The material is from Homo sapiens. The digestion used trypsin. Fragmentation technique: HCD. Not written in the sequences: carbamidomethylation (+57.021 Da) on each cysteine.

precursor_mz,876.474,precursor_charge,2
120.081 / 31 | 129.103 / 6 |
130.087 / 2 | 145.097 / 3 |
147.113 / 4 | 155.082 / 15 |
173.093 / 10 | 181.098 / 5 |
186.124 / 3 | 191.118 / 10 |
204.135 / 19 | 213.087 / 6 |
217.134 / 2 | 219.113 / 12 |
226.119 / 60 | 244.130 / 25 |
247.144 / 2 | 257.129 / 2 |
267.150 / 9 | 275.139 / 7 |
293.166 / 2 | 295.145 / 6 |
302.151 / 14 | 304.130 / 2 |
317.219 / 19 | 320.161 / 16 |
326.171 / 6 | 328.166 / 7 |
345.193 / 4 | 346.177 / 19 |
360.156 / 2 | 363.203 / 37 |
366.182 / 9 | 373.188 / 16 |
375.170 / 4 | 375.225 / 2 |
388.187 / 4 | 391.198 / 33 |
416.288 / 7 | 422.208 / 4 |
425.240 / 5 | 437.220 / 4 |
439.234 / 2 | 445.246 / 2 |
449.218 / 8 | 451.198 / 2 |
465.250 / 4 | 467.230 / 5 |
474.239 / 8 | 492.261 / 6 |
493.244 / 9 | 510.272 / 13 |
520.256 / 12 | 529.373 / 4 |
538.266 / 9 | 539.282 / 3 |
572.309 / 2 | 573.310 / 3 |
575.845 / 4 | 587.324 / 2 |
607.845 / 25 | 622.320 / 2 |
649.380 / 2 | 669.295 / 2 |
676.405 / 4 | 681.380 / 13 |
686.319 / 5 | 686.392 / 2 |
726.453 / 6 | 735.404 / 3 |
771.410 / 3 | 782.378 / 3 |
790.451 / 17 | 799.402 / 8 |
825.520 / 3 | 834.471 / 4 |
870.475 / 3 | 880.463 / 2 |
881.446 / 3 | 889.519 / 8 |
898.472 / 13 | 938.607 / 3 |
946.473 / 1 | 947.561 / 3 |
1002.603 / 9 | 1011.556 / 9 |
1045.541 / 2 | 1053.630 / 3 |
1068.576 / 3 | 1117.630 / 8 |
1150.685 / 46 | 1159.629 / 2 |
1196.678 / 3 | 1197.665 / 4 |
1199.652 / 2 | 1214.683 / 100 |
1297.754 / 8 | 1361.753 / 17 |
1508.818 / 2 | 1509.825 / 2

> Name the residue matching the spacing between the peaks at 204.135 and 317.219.
Gap: 113.084 | Match: leucine or isoleucine (L/I) | Residue mass: 113.084

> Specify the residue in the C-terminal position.
Lysine, K.

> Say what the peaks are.
y1 at 147.113; y2 at 204.135; y3 at 317.219; y4 at 416.288; y5 at 529.373; y6 at 676.405; y7 at 790.451; y8 at 889.519; y9 at 1002.603; y10 at 1117.630; y11 at 1214.683; y11^2 at 607.845; y12 at 1361.753; y12^2 at 681.380; y13 at 1508.818; b2 at 173.093; b3 at 244.130; b4 at 391.198; b5 at 538.266; y1-H2O at 129.103; y1-NH3 at 130.087; y2-H2O at 186.124; y7-CH4SO at 726.453; y8-CH4SO at 825.520; y9-CH4SO at 938.607; y10-CH4SO at 1053.630; y11-CH4SO at 1150.685; y11-H2O at 1196.678; y11-NH3 at 1197.665; y11-CH4SO^2 at 575.845; y12-CH4SO at 1297.754; y12-CH4SO^2 at 649.380; b2-H2O at 155.082; b3-H2O at 226.119; b4-H2O at 373.188; b5-H2O at 520.256; a2 at 145.097; a4 at 363.203; a5 at 510.272; int(AF-CO) at 191.118; int(PD) at 213.087; int(AF) at 219.113; int(FF-CO) at 267.150; int(FF) at 295.145; int(TAF-H2O) at 302.151; int(TAF) at 320.161; int(PDL) at 326.171; int(FPD) at 360.156; int(AFF) at 366.182; int(NM(ox)L) at 375.170; int(PDLV) at 425.240; int(TAFF) at 467.230; int(LVNM(ox)) at 474.239; int(PDLVN) at 539.282; int(PDLVNM(ox)) at 686.319; immonium F at 120.081; y13 M+1 at 1509.825

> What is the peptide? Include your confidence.
ATAFFPDLVNM(ox)LVLGK
ID confidence: 0.99

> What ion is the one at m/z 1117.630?
It is y10 at m/z 1117.630: the last 10 residues (DLVNMLVLGK), charge 1+.

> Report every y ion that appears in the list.
y1, y2, y3, y4, y5, y6, y7, y8, y9, y10, y11, y12 and y13.